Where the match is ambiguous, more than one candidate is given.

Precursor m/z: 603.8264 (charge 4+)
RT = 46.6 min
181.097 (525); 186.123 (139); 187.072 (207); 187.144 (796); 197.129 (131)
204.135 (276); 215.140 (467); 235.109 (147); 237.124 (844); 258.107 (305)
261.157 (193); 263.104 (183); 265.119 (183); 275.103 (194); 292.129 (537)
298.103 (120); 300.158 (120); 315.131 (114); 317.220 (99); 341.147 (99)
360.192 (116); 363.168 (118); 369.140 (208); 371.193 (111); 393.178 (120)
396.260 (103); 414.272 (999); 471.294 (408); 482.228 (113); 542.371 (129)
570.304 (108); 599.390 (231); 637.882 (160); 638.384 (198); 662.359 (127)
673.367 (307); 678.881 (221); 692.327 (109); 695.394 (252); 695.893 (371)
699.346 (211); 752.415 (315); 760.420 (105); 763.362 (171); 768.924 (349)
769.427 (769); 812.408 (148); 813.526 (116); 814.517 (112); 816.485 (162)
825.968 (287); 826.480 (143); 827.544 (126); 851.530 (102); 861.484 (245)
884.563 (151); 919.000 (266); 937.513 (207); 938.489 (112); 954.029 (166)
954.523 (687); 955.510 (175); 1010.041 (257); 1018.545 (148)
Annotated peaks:
- y2 +GK, 204.14
- y3 +L, 317.22
- y4 +P, 414.27
- y5 +K(cam), 599.39
- y7 +TL, 813.53
- y8 +A, 884.56
- y11 2+ +FDK, 637.88
- y12 2+ +D, 695.39
- y13 2+ +F, 768.92
- y17 2+, 954.03
- b2 +IT, 215.14
- b6, 692.33
- b7 +A, 763.36
- y2-H2O, 186.12
- y4-H2O, 396.26
- y13-NH3 2+, 760.42
- b2-H2O, 197.13
- b3-H2O, 360.19
- a2, 187.14
- int. ADA, 258.11
- int. DAL, 300.16
- int. QAD, 315.13
- int. YQA, 363.17
- int. ADAL, 371.19
- int. TYQ, 393.18
- int. ATLK(cam), 471.29
- y11 2+ M+1, 638.38
- y12 2+ M+1, 695.89
Proposed sequence: ITYQADALFDFDKATLK(cam)PLGK, 60%; or ITYQADALFDFD(cam)KATLKPLGK, 10%; or something unlisted, 30%
The fragments leave the site open.

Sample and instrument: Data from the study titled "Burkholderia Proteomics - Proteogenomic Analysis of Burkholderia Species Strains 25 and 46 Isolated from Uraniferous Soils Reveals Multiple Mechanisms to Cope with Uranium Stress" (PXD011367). Sample: Burkholderia sp. H5.7(2011). Experimental condition: strain: SRS-46; genome: SAMN08567954; material: cells; treatment: untreated (no uranium); dose: 0 µM uranium; time: 1 day; medium: 4 M medium with 0.04% yeast extract. The protease here was trypsin. MS instrument: Q Exactive.